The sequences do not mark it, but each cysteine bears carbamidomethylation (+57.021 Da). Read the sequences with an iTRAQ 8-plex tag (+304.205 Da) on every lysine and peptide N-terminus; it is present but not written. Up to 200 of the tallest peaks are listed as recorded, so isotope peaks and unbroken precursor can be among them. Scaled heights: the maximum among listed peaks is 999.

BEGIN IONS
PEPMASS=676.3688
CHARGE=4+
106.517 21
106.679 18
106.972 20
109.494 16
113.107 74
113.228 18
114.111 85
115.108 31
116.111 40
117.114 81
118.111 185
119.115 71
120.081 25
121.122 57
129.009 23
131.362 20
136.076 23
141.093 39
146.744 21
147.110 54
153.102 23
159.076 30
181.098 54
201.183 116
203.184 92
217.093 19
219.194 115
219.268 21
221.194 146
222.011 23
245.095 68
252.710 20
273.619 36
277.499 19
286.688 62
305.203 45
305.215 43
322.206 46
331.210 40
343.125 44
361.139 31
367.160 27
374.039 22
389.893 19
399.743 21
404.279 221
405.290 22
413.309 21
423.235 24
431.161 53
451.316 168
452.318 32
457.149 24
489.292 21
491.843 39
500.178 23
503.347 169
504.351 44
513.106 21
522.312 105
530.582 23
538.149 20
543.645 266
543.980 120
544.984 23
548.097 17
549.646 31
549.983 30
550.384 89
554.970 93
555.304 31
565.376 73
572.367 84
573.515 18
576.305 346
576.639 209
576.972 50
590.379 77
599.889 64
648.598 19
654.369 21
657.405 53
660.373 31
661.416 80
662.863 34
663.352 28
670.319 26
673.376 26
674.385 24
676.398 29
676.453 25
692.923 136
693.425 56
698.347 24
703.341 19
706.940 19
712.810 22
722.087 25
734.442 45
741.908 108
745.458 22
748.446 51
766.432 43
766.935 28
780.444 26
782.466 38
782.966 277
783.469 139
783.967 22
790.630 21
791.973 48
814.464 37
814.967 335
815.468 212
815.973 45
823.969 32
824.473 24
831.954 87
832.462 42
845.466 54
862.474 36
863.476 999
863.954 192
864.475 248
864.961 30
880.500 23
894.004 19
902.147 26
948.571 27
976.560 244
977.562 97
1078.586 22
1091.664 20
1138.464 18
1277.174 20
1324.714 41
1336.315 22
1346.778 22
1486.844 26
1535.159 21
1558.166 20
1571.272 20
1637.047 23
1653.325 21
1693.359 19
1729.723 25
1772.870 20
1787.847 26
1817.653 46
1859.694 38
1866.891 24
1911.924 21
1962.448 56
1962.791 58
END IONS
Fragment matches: 113.107: tag reporter; 114.111: tag reporter; 115.108: tag reporter; 116.111: tag reporter; 117.114: tag reporter; 118.111: tag reporter; 119.115: tag reporter; 121.122: tag reporter; 159.076: SA internal; 245.095: PM[Oxidation] internal; 305.215: whole tag; 361.139: SASD internal; 404.279: b1; 431.161: PM[Oxidation]AD internal; 451.316: y1; 452.318: y1 13C; 491.843: y3²⁺; 503.347: b2; 504.351: b2 13C; 550.384: y2; 565.376: y4²⁺; 572.367: b3-H2O; 576.305: y9³⁺; 576.639: y9³⁺ 13C; 576.972: y9³⁺ 13C2; 590.379: b3; 599.889: y5-H3PO4²⁺; 657.405: y6-H3PO4²⁺; 660.373: parent-CH4SO⁴⁺; 661.416: b4; 692.923: y7-H3PO4²⁺; 693.425: y7-H3PO4²⁺ 13C; 741.908: y7²⁺; 748.446: b5; 766.432: y8-H3PO4²⁺; 766.935: y8-H3PO4²⁺ 13C; 814.967: y9-H3PO4²⁺; 815.468: y9-H3PO4²⁺ 13C; 815.973: y9-H3PO4²⁺ 13C2; 831.954: y9-CH4SO²⁺; 832.462: y9-CH4SO²⁺ 13C; 845.466: b6-H2O; 863.476: b6; 863.954: y9²⁺; 864.475: b6 13C; 948.571: a7; 976.560: b7; 977.562: b7 13C
Interpretation: VVSASDIPM[Oxidation]ADS[Phospho]FKVK
Reliability: firm
Alternatives: -
Modified residues: oxidation on M9 and phosphorylation on S12
Formula: C96[13C]21H197N27[15N]3O37PS
Calculated monoisotopic mass: 2701.4530 Da
Backbone bonds with an ion: 12 of 15
Order not fixed by the main ion series: P8-M9, A10-S12

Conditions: Biological source: Phaeodactylum tricornutum. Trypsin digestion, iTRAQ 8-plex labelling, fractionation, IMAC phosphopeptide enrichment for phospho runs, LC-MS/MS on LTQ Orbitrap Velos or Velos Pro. Recorded for this sample: material: cells; fraction: fraction 3. Run on LTQ Orbitrap Velos.